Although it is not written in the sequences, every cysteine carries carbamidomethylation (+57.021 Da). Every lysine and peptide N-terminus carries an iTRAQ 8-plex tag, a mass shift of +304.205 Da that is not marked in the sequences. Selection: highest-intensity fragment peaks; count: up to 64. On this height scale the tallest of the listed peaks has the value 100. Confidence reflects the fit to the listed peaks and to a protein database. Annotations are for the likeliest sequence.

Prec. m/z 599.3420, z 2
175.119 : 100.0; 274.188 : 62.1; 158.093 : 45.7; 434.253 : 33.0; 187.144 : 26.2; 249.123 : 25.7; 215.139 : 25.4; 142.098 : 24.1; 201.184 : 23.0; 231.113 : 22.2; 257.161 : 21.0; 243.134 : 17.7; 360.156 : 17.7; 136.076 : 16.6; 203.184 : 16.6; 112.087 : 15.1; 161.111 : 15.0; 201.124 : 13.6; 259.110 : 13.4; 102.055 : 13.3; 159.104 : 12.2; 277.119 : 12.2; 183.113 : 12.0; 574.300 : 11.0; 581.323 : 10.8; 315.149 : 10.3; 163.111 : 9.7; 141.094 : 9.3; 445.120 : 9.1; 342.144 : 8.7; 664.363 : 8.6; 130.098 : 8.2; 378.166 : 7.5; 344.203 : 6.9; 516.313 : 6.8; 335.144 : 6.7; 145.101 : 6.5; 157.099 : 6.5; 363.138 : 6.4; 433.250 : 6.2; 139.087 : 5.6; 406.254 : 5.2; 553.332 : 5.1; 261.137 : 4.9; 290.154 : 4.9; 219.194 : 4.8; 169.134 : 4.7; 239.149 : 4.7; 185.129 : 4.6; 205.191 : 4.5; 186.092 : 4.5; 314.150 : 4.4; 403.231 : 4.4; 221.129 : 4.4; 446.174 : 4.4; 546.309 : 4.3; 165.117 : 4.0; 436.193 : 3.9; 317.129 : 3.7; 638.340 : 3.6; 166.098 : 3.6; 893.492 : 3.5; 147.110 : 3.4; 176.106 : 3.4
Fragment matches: y1 175.119 | y2 274.188 | y3 403.231 | y4 516.313 | b1 434.253 | b2 581.323 | y1-NH3 158.093 | y2-NH3 257.161 | b3-H2O 664.363 | a1 406.254 | a2 553.332 | immonium E 102.055 | immonium R-NH3 112.087
Best hit: EFTLEVR
Match confidence: 0.99
Next best: none close
Formula: C47[13C]7H88N13[15N]O16; Share of listed intensity explained: 40%; Observed mass: 1196.669 Da; Residues the ladder does not order: none

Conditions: Organism(s): Rattus rattus. The sample: material: INS-1E insulinoma cells; strain: INS-1E. Digestion protease: trypsin. The peptide ions were fragmented by HCD; the mass spectrometer was LTQ Orbitrap Velos.